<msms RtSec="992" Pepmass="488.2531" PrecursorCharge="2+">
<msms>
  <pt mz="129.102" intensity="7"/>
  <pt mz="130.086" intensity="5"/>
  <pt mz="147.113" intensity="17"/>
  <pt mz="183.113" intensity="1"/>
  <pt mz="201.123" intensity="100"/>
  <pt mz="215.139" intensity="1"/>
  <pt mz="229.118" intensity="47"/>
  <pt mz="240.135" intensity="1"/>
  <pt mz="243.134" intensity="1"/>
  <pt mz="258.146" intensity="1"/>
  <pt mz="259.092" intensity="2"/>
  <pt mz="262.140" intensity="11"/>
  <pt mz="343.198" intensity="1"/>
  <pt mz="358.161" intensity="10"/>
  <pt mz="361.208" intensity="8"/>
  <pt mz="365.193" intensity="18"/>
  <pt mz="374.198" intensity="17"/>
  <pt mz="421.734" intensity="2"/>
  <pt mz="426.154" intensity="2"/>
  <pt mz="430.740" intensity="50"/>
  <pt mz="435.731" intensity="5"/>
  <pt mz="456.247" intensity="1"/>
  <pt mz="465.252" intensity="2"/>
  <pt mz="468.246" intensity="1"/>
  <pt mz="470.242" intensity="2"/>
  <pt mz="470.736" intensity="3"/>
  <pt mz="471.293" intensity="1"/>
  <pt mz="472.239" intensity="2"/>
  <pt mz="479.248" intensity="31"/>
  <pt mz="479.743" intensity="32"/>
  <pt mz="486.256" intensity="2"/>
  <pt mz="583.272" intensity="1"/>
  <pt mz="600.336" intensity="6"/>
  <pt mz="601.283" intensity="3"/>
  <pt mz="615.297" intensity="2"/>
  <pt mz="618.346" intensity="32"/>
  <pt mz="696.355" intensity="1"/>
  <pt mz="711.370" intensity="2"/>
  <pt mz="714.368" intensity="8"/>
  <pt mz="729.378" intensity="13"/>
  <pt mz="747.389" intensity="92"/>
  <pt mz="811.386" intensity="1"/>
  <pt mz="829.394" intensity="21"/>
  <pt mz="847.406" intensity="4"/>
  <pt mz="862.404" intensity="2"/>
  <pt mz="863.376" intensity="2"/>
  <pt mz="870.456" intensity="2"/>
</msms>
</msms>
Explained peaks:
y1-H2O+: 129.102
y1-NH3+: 130.086
y1+: 147.113
a2+: 201.123
internal LE-CO: 215.139
b2+: 229.118
internal EK-H2O: 240.135
internal LE: 243.134
internal EK: 258.146
internal EE: 259.092
y2+: 262.140
y3-H2O+: 343.198
b3+: 358.161
y3+: 361.208
y6-H2O++: 365.193
y6++: 374.198
y7-H2O++: 421.734
y7++: 430.740
y4-H2O+: 471.293
internal EKVD: 472.239
precursor-H2O++: 479.248
precursor-NH3++: 479.743
internal EEKV: 486.256
y5-H2O+: 600.336
b5+: 615.297
y5+: 618.346
b6-H2O+: 696.355
b6+: 714.368
y6-H2O+: 729.378
y6+: 747.389
b7-H2O+: 811.386
b7+: 829.394
Interpretation: DLEEKVDK, 99%
PTMs: none
Elemental formula: C41H70N10O17
Theoretical neutral mass: 974.4920 Da
Precursor mass error: -0.4 ppm
Matched intensity: 94%

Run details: The sample: run type: standard. Fragmentation = HCD. These are synthetic peptides, not a digest.